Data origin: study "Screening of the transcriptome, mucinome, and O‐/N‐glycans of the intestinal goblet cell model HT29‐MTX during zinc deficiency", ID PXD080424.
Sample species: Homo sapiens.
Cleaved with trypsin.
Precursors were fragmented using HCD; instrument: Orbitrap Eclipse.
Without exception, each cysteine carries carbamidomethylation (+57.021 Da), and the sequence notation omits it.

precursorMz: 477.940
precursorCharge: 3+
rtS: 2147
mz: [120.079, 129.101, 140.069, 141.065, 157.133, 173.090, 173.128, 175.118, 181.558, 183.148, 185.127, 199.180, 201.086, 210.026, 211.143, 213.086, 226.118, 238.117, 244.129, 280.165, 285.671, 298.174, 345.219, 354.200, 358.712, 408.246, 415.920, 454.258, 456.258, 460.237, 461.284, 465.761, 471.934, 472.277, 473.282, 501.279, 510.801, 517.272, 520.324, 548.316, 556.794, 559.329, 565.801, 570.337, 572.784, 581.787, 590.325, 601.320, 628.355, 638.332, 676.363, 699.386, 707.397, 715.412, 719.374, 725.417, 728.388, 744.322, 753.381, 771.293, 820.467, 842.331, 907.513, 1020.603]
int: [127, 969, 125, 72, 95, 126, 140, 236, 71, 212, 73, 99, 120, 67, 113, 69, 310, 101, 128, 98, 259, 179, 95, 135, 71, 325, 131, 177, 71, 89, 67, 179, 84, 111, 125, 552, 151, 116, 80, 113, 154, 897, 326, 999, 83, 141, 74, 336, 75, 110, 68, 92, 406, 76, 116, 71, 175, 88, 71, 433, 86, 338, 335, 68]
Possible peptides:
* ADKPLSIHPQGIR (very strong)
Modifications: none
Molecular formula: C63H106N20O18
Matched intensity: 39%
Backbone bonds with an ion: 10 of 12
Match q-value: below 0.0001
Source protein: Coagulation factor V (F5, P12259)
Location: 106-118
Neutral mass: 1430.798 Da
Stretches of unproven order: A1-D2, G11-I12
Interpreted peaks: y1 (175.118), int PLS-H2O (280.165), y5^2 (285.671), int PLS (298.174), y3 (345.219), y6^2 (354.200), y11^3 (415.920), y8^2 (454.258), y4-NH3 (456.258), p-H2O^3 (471.934), y4 (473.282), y9^2 (510.801), int PLSIH (548.316), y10^2 (559.329), y5 (570.337), y6 (707.397), b7 (725.417), y7 (820.467), y8 (907.513), y9 (1020.603)